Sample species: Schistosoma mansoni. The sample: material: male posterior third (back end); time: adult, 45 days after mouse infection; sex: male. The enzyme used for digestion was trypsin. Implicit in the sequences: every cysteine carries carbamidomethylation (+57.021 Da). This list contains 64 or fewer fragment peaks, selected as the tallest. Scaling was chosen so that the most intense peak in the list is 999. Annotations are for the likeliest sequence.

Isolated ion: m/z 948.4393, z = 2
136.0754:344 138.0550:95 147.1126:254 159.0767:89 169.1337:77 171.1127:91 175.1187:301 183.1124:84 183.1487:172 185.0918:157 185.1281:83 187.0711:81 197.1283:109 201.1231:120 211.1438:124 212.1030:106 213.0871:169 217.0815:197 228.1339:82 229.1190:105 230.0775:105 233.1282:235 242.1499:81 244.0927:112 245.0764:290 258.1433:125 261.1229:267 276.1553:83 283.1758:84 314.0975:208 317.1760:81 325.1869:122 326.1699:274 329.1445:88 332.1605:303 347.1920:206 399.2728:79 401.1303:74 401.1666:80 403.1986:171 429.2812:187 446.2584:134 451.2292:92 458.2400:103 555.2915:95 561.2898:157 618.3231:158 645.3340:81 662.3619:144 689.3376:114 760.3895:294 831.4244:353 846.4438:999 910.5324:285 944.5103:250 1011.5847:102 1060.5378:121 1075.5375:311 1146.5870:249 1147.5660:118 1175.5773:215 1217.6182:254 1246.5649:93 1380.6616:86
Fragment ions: 136.0754 Y immonium, 147.1126 y1, 217.0815 a2, 245.0764 b2, 258.1433 y2-18, 276.1553 y2, 314.0975 b3-18, 332.1605 internal PYA, 347.1920 y3, 401.1303 b4-18, 401.1666 internal ESSP, 403.1986 internal PYAA, 446.2584 y4, 561.2898 y5, 689.3376 y6, 760.3895 y7, 831.4244 y8, 944.5103 y9, 1075.5375 y10, 1146.5870 y11, 1217.6182 y12, 1380.6616 y13
Rank 1: DESSPYAAMLAAQDVAEK - firm
Elemental formula: C80H126N20O31S
Calculated mass: 1894.8619 Da
Error: +1.2 ppm
Matched intensity: 42%
Bond coverage: 14 of 17
From protein: Putative 40s ribosomal protein S14 (G4VHS0)
Protein positions: 68-85
Organism: Schistosoma mansoni
Residues whose order the peaks leave open: D1-E2, S3-P5